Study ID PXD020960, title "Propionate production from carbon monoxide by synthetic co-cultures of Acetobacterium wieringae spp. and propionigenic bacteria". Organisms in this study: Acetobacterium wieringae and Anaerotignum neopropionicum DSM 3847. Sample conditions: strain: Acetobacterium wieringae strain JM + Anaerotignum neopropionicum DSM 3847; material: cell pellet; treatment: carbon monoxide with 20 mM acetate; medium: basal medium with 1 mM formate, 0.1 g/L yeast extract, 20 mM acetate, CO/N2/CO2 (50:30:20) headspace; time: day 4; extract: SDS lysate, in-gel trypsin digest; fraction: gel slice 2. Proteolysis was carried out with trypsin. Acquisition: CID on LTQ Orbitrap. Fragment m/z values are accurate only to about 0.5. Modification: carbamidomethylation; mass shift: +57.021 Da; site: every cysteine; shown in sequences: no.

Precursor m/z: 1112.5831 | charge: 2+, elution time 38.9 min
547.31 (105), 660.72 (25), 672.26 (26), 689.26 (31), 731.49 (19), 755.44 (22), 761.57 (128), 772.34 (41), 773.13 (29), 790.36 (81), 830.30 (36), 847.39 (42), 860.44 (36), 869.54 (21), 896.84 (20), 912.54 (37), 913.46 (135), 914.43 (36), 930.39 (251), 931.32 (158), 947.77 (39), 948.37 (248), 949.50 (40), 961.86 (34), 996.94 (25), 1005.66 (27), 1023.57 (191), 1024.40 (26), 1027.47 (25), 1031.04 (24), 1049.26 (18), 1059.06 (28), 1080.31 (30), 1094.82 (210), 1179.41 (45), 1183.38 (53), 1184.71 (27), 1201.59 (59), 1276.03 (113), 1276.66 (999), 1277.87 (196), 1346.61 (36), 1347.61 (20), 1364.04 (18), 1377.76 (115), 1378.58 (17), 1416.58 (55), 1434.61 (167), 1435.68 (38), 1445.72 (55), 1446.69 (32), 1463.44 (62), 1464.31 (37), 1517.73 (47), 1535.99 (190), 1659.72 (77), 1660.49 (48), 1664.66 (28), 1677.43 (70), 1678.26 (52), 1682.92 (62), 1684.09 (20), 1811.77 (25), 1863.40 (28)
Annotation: 547.31 (y5), 761.57 (y7 +TI), 860.44 (y8 +V), 1023.57 (y9 +Y), 1276.66 (y12 +PGV), 1377.76 (y13 +T), 1434.61 (y14 +G), 1535.99 (y15 +T), 1682.92 (y16 +F), 689.26 (b6), 790.36 (b7 +T), 847.39 (b8 +G), 948.37 (b9 +T), 1201.59 (b12 +PGV), 1005.66 (y9-H2O), 1517.73 (y15-H2O), 672.26 (b6-NH3), 772.34 (b7-H2O), 830.30 (b8-NH3), 930.39 (b9-H2O), 1027.47 (b10-H2O), 1346.61 (b13-H2O), 1445.72 (b14-H2O), 1659.72 (b16-H2O), 949.50 (b9 13C), 1024.40 (y9 13C), 1378.58 (y13 13C), 1684.09 (y16 13C)
Call: NVAEQFTGTPGVYVTIGETIK [0.99]
Molecular formula: C100H158N24O33; Mass error: +4.2 ppm; Intensity explained: 63%; Backbone bonds with an ion: 9 of 20; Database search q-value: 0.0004; From protein: ATP synthase subunit beta (atpD_2, A0A1F2PFQ4); Specificity: one end was not made by the enzyme; Residues the ladder does not order: N1-Q5, P10-V12, T15-I16, G17-K21